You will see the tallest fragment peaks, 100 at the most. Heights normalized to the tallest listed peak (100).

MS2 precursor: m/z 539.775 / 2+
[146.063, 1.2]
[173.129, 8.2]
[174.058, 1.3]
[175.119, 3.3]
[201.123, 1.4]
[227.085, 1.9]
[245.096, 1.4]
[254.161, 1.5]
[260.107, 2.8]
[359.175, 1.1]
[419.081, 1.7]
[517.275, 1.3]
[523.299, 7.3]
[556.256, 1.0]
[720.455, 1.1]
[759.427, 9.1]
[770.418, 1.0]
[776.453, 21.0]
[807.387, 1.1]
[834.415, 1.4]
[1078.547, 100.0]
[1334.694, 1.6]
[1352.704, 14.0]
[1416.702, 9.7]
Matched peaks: [(146.063, "a1"), (174.058, "b1"), (175.119, "y1"), (254.161, "y2-H2O"), (523.299, "y5"), (556.256, "b4"), (759.427, "y7-NH3"), (776.453, "y7"), (807.387, "b7"), (1078.547, "prec")]
Top hit: [Acetyl]-MEPRPPGPR
How sure: almost certain, 99%
Other contenders: n/a
Molecular formula: C46H75N15O13S
Calculated mass: 1077.5389 Da
Intensity explained: 75%
From protein: Zinc finger protein 385A (Zfp385a, A0A2R8VHX5)
Location: 1-9

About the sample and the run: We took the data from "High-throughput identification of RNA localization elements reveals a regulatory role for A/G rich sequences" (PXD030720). In terms of species, the sample is from Mus musculus. Proteins were proteolysed with trypsin. Note that the instrument was Q Exactive HF. Fragment peaks have been charge-reduced to 1+ wherever their charge could be determined.